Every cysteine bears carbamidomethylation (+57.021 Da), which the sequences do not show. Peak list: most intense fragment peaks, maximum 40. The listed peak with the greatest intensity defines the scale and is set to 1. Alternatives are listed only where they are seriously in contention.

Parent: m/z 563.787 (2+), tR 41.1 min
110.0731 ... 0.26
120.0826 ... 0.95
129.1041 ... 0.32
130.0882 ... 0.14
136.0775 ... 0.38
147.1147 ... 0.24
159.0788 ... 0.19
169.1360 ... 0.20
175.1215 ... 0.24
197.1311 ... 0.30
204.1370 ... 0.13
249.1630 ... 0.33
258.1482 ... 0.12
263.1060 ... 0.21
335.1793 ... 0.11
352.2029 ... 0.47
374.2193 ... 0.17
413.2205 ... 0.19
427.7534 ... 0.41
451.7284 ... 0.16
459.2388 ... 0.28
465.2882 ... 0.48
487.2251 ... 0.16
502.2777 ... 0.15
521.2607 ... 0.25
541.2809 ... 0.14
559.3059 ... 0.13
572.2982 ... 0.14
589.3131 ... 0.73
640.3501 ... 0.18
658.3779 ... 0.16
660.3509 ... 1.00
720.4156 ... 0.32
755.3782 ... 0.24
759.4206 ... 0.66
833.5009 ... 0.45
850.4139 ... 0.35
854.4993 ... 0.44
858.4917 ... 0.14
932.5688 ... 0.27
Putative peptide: YIFMYHPR (fairly high, 90%)
Matched intensity: 22% | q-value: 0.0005 | Protein match: Arginine deiminase (arcA, A0AAW8RAT9) | Protein positions: 192-199 | Species: Carnobacterium divergens | Residues whose order the peaks leave open: Y1-I2, F3-M4, Y5-P7
Annotation:
ion	m/z
Imm-F	120.0826
Imm-Y	136.0775
y6	850.4139
a2	249.1630
Imm-H	110.0731
y1	175.1215
y4	572.2982

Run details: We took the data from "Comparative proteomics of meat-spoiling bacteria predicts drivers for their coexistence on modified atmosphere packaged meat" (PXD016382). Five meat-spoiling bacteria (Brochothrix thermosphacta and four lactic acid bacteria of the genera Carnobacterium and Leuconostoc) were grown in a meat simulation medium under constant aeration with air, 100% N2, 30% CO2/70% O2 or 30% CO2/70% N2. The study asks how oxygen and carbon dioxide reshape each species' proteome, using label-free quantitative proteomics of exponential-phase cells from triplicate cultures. Experimental condition: material: bacterial cells; medium: meat simulation medium; time: exponential growth phase. The sample was digested using trypsin. Tandem mass spectra were obtained on Q Exactive HF-X by means of HCD fragmentation.